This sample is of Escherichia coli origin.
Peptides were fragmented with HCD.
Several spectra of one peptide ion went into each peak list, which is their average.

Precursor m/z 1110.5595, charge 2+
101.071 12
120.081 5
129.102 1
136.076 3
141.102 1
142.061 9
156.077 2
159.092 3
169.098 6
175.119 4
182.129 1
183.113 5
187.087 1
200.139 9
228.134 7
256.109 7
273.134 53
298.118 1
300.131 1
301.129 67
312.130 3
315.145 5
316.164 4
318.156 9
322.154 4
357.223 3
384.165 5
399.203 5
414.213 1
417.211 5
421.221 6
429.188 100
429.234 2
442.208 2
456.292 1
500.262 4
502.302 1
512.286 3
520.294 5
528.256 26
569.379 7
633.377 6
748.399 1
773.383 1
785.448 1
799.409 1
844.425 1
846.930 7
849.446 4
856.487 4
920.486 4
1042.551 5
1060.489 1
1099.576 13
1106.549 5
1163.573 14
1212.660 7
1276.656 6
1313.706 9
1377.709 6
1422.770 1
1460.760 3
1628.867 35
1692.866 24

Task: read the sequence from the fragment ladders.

The precursor ion (m/z 1110.5595, charge 2+) has a neutral mass of 2219.104 Da.

y ladder, read from the C-terminal end, beginning with water plus a proton (19.018):
y1 175.119: +156.101 = R
y2 322.154: +147.035 = M(+15.99)
y3 421.221: +99.067 = V
y4 520.294: +99.073 = V
y5 633.377: +113.083 = L/I
y6 748.399: +115.022 = D
y7 849.446: +101.047 = T
y8 920.486: +71.040 = A
y? 1106.549: +186.063 = a gap (could be W, or A + D, or E + G, in either order)
y? 1163.573: +57.024 = G
y? 1276.656: +113.083 = L/I
y? 1377.709: +101.053 = T
y? 1692.866: +315.157 = an unresolved gap
Delta mass, final y ion to intact peptide (MH+): 527.25 = an unresolved gap

b ladder, read from the N-terminal end, beginning with a proton (1.007):
b2 301.129: +300.122 = a gap (could be H + Y, or N + W, in either order)
b3 429.188: +128.059 = Q
b4 528.256: +99.068 = V

Together the steps give [300.122 Da]QV[315.157 Da]TLG[186.063 Da]ATDLVVM(ox)R, with each open stretch written as its mass. L = Leu or Ile.

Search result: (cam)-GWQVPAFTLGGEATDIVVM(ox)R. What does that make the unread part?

300.122: (cam)-GW, 300.122 by calculation
315.157: PAF, 315.158 by calculation
186.063: GE, 186.064 by calculation
Peptide mass: 2219.104 Da (calculated).

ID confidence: 99%
Annotation:
y1: 175.12
y2: 322.15
y3: 421.22
y4: 520.29
y5: 633.38
y6: 748.40
y7: 849.45
y8: 920.49
y10: 1106.55
y11: 1163.57
y12: 1276.66
y13: 1377.71
y16: 1692.87
y16(2+): 846.93
b2: 301.13
b3: 429.19
b4: 528.26
y3-64: 357.22
y4-64: 456.29
y5-64: 569.38
y7-64: 785.45
y8-64: 856.49
y10-64: 1042.55
y11-64: 1099.58
y12-64: 1212.66
y13-64: 1313.71
y14-64: 1460.76
y16-64: 1628.87
a2: 273.13
a4: 500.26
internal PA-28: 141.10
internal PA: 169.10
internal QV-28: 200.14
internal QV: 228.13
internal WQ: 315.15
internal PAF: 316.16
internal WQV: 414.21
internal PAFT: 417.21
internal TDIV: 429.23
immonium Q: 101.07
immonium F: 120.08
immonium W: 159.09